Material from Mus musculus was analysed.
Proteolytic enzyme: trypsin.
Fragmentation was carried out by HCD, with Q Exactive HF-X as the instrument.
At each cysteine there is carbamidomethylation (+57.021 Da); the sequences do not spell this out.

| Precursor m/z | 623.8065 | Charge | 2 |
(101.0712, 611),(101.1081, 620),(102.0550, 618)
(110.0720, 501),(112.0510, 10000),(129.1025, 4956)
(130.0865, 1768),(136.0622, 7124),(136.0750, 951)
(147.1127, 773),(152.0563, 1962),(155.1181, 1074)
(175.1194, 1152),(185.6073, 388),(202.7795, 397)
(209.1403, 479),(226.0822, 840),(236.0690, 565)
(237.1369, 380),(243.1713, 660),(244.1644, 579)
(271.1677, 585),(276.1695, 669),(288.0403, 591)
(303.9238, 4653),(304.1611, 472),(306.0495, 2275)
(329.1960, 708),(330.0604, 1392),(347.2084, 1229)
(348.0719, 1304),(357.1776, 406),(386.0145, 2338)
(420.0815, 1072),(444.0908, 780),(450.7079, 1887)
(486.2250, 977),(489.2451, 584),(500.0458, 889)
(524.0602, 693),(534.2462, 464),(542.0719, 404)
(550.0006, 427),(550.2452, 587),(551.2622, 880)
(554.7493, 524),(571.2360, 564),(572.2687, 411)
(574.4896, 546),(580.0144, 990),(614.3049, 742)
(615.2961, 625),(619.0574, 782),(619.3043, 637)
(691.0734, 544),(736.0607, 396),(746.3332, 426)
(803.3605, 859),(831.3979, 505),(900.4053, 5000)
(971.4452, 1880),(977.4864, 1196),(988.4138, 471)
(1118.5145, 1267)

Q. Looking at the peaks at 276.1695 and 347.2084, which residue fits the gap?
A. The spacing of 71.0389 matches alanine (A), whose residue mass is 71.0371.

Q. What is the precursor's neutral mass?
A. From (m/z − 1.00728) × 2 we get 1245.598 Da.

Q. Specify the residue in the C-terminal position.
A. That is arginine (R).

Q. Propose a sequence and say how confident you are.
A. KFAPGPDTEER
Estimated probability: 0.99

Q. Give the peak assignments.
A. y8 900.41, y8(2+) 450.71, y9 971.45, y10 1118.51, b3 347.21, y1 175.12, y9(2+) 486.23, y7 803.36, b3-H2O 329.20, b2 276.17, precursor-NH3(2+) 615.30, a1 101.11, imm(E) 102.06, y2 304.16, y4 534.25, y6 746.33

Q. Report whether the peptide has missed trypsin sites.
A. 1 missed, following K1.

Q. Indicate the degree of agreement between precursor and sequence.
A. The mass error is -0.4 ppm, as the calculated m/z is 623.8068.

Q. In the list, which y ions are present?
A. y1, y2, y4, y6, y7, y8, y9 and y10.